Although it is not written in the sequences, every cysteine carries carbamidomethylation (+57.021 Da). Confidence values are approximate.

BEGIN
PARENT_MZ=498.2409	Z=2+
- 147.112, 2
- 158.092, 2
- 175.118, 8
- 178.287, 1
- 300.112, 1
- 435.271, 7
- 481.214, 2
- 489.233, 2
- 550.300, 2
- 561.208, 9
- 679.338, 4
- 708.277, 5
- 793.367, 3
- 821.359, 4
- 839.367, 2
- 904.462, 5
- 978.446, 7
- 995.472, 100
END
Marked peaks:
| m/z | ion |
|---|---|
| 175.118 | y1 +R |
| 435.271 | y3 +FL |
| 550.300 | y4 +D |
| 679.338 | y5 +E |
| 561.208 | b4 |
| 708.277 | b5 +F |
| 821.359 | b6 +L |
| 158.092 | y1-NH3 |
| 300.112 | b2-NH3 |
| 793.367 | a6 |
| 489.233 | parent-H2O^2 |
| 995.472 | parent |
First choice: CREDFLR, 99%
Mass error: +1.8 ppm | Share of listed intensity explained: 89% | Bond coverage: 5 of 6 | Protein's organism: Drosophila melanogaster | Neutral mass: 994.467 Da

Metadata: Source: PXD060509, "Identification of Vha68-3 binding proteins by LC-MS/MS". Sample species: Drosophila melanogaster. HA-tag immunoprecipitation from transfected S2 cells; SDS-PAGE, in-gel trypsin digestion, StageTip desalting; Easy-nLC 1200 C18 nanoLC, Orbitrap Fusion Lumos DDA with HCD; label-free quantification. Conditions of this sample: strain: S2 cell line; material: cells; extract: anti-HA immunoprecipitate, in-gel digest. Enzyme used for proteolysis: trypsin. Spectra were acquired on Orbitrap Fusion Lumos. The software merged each recognised isotope cluster into one peak at charge 1.